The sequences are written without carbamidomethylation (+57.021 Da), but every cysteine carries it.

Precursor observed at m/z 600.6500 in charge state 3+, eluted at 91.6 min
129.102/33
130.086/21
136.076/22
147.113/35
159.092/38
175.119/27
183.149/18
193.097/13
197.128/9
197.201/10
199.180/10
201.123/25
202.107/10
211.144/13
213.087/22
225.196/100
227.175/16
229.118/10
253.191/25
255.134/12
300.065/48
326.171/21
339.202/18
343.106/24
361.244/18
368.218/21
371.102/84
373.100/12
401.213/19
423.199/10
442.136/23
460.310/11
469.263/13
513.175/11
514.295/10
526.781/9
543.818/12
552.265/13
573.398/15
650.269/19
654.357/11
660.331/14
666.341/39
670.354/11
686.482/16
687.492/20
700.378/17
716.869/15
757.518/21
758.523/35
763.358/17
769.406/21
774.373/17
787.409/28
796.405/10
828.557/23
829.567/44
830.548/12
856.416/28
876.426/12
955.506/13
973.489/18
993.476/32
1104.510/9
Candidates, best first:
* (+26.02)-ILDTPLQHSDFFNVK | 85%
PTMs: an acetaldehyde adduct on the N-terminus
Error: +1.5 ppm
Share of listed intensity explained: 32%
Bonds covered: 7 of 14
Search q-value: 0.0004
Annotated peaks:
147.11	y1
654.36	y5
856.42	y7
993.48	y8
666.34	y11^2
716.87	y12^2
774.37	y13^2
253.19	b2
368.22	b3
469.26	b4
129.10	y1-H2O
130.09	y1-NH3
1104.51	y9-NH3
552.27	y9-H2O^2
225.20	a2
339.20	PLQ internal

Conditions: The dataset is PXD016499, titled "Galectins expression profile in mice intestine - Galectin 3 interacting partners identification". Source species: Mus musculus. Experimental condition: strain: C57BL/6; material: jejunum enterocytes. Protein cleavage by trypsin. Acquired with HCD fragmentation.